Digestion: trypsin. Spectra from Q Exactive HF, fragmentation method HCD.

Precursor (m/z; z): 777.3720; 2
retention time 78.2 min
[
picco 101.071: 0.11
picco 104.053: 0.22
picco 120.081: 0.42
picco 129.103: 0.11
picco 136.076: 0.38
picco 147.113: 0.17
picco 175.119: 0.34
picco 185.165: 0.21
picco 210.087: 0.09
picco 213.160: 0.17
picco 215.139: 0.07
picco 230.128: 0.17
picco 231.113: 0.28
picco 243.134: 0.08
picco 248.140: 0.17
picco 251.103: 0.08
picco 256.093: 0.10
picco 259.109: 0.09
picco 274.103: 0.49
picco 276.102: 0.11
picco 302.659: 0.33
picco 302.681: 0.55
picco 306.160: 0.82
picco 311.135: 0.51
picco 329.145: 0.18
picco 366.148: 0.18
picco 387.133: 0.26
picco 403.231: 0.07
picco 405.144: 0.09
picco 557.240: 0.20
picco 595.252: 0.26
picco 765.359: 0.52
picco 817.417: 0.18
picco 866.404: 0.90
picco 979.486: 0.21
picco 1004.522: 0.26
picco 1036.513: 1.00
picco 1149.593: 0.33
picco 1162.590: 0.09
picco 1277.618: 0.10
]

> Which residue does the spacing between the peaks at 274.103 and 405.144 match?
Measured gap 131.041 versus residue mass 131.040: a match to methionine (M).

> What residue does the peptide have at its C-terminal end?
Arginine (R).

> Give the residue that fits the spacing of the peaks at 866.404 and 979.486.
The gap amounts to 113.082; the matching residue is leucine or isoleucine (L/I) at residue mass 113.084.

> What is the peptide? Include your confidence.
ESGMLGITGISSDMR [almost certain, 99%]

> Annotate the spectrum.
175.119 y1, 306.160 y2, 595.252 y5, 765.359 y7, 866.404 y8, 979.486 y9, 1036.513 y10, 1149.593 y11, 274.103 b3, 405.144 b4, 256.093 b3-H2O, 387.133 b4-H2O, 557.240 b6-H2O, 215.139 IT internal, 276.102 SGM internal, 104.053 imm(M)

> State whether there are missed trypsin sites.
Zero missed sites.

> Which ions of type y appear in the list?
y1, y2, y5, y7, y8, y9, y10 and y11.